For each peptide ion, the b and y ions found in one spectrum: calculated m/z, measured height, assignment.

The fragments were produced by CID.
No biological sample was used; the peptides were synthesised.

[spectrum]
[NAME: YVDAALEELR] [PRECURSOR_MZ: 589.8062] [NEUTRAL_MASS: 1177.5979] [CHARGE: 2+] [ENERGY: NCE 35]
M/Z  Abundance  assignment
916.473  100.0  y8
659.372  50.0  y5
730.409  34.0  y6
546.288  32.0  y4
520.240  22.0  b5
263.139  21.0  b2
633.324  17.0  b6
801.446  15.0  y7
378.166  14.0  b3
288.203  13.0  y2
401.227  13.0  y7(2+)
417.246  13.0  y3
449.203  11.0  b4
1004.494  11.0  b9
891.409  10.0  b8
762.367  9.0  b7
175.119  3.0  y1
458.740  3.0  y8(2+)
508.275  2.0  y9(2+)
1015.542  2.0  y9

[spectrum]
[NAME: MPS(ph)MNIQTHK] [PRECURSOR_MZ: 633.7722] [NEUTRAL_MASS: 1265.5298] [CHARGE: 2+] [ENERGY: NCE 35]
M/Z  Abundance  assignment
519.726  100.0  y8(2+)
568.252  31.0  y9(2+)
871.445  20.0  y7
513.278  16.0  y4
436.226  11.0  y7(2+)
1038.444  11.0  y8
385.219  10.0  y3
560.719  10.0  b9(2+)
740.405  10.0  y6
626.362  8.0  y5
229.101  6.0  b2
882.325  6.0  b7
284.172  5.0  y2
754.266  5.0  b6
370.706  4.0  y6(2+)
396.099  4.0  b3
641.182  3.0  b5
1120.432  3.0  b9
1135.497  3.0  y9

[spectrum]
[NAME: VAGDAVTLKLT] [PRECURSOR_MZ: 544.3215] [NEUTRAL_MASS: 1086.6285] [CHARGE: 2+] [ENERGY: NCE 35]
M/Z  Abundance  assignment
855.493  100.0  b9
484.792  98.0  b10(2+)
575.376  93.0  y5
513.267  67.0  b6
968.578  59.0  b10
727.398  58.0  b8
917.530  56.0  y9
674.445  49.0  y6
361.245  46.0  y3
233.150  44.0  y2
343.161  41.0  b4
414.198  30.0  b5
745.482  26.0  y7
474.329  22.0  y4
428.250  18.0  b9(2+)
171.113  13.0  b2
494.787  11.0  y10(2+)
988.567  9.0  y10
614.314  8.0  b7
459.269  6.0  y9(2+)
860.509  5.0  y8
228.134  4.0  b3

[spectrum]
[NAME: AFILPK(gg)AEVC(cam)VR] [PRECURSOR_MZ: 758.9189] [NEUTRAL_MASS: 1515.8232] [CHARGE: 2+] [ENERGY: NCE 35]
M/Z  Abundance  assignment
536.782  100.0  y8(2+)
1072.557  56.0  y8
593.324  50.0  y9(2+)
332.197  16.0  b3
649.866  8.0  y10(2+)
662.329  8.0  y5
733.366  8.0  y6
1185.641  6.0  y9
434.218  5.0  y3
445.281  5.0  b4
533.286  5.0  y4
723.400  5.0  y11(2+)
855.509  4.0  b7
488.256  3.0  y7(2+)
975.504  3.0  y7
984.551  3.0  b8
1083.620  3.0  b9
1342.719  3.0  b11
219.113  2.0  b2
671.863  2.0  b11(2+)
784.472  2.0  b6
542.334  1.0  b5

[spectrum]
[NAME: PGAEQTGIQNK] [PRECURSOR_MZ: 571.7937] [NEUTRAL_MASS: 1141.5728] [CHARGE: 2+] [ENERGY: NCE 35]
M/Z  Abundance  assignment
559.320  100.0  y5
660.367  67.6  y6
355.161  52.9  b4
788.426  51.5  y7
754.373  41.2  b8
882.432  36.8  b9
1045.527  33.8  y10
226.119  29.4  b3
917.469  29.4  y8
483.220  27.9  b5
988.506  27.9  y9
261.156  25.0  y2
389.214  22.1  y3
996.474  16.2  b10
502.298  13.2  y4
523.267  13.2  y10(2+)
641.289  10.3  b7
584.267  7.4  b6
494.757  5.9  y9(2+)
394.717  2.9  y7(2+)
459.238  2.9  y8(2+)

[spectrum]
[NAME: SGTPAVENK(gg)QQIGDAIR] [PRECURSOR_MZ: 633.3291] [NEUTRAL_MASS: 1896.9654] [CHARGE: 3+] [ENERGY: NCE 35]
M/Z  Abundance  assignment
826.939  100.0  y14(2+)
531.289  28.2  y5
644.373  12.9  y6
693.360  12.9  y11(2+)
778.413  12.9  y13(2+)
684.349  10.6  b12(2+)
772.431  8.2  y7
742.894  7.1  y12(2+)
246.108  4.7  b3
513.267  4.7  b6
359.240  3.5  y3
474.267  3.5  y4
571.817  3.5  y9(2+)
563.778  2.4  b10(2+)
900.490  2.4  y8
414.198  1.2  b5
770.374  1.2  b14(2+)
877.463  1.2  y15(2+)

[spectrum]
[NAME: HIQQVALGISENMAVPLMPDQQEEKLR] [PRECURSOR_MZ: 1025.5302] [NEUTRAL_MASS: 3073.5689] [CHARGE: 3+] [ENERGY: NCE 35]
M/Z  Abundance  assignment
1483.757  100.0  y12
1142.580  72.0  y9
742.382  68.0  y12(2+)
711.364  35.0  b13(2+)
960.562  34.0  b9
1412.720  34.0  y25(2+)
1591.826  30.0  b15
1235.127  22.0  y22(2+)
790.457  21.0  b7
930.500  14.0  y7
791.917  13.0  y13(2+)
606.336  12.0  b5
637.314  12.0  y10(2+)
677.373  12.0  b6
1273.620  12.0  y10
1284.662  12.0  y23(2+)
847.478  11.0  b8
1348.691  11.0  y24(2+)
746.882  10.0  b14(2+)
571.794  9.0  y9(2+)
1199.609  9.0  y21(2+)
1201.104  9.0  b22(2+)
796.417  8.0  b15(2+)
1058.014  8.0  y18(2+)
1114.556  8.0  y19(2+)
1176.637  8.0  b11
1492.758  8.0  b14
1014.498  7.0  y17(2+)
802.442  6.0  y6
1290.680  6.0  b12
674.383  5.0  y5
844.943  5.0  b16(2+)
892.955  5.0  y15(2+)
1386.705  5.0  y11
1421.721  5.0  b13
1582.826  5.0  y13
507.267  4.0  b4
827.435  4.0  y14(2+)
949.977  4.0  y16(2+)
967.005  4.0  b18(2+)
416.298  3.0  y3
465.754  3.0  y7(2+)
480.785  3.0  b9(2+)
545.341  3.0  y4
588.822  3.0  b11(2+)
645.844  3.0  b12(2+)
1015.532  3.0  b19(2+)
1045.527  3.0  y8
1047.595  3.0  b10
1450.736  3.0  b26(2+)
1469.262  3.0  y26(2+)
1653.863  3.0  y14
424.243  2.0  b8(2+)
523.267  2.0  y8(2+)
524.301  2.0  b10(2+)
693.856  2.0  y11(2+)
901.485  2.0  b17(2+)
1137.074  2.0  b21(2+)
1265.625  2.0  b23(2+)
339.190  1.0  b6(2+)
379.209  1.0  b3
1073.045  1.0  b20(2+)
1801.963  1.0  b17
1933.003  1.0  b18

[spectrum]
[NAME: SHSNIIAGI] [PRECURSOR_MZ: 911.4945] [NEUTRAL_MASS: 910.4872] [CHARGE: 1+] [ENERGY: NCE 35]
M/Z  Abundance  assignment
723.378  100.0  b7
652.341  87.0  b6
539.257  54.0  b5
780.400  43.0  b8
426.173  7.0  b4
687.404  7.0  y7
600.372  3.0  y6
373.245  2.0  y4
486.329  2.0  y5
312.130  1.0  b3
824.462  1.0  y8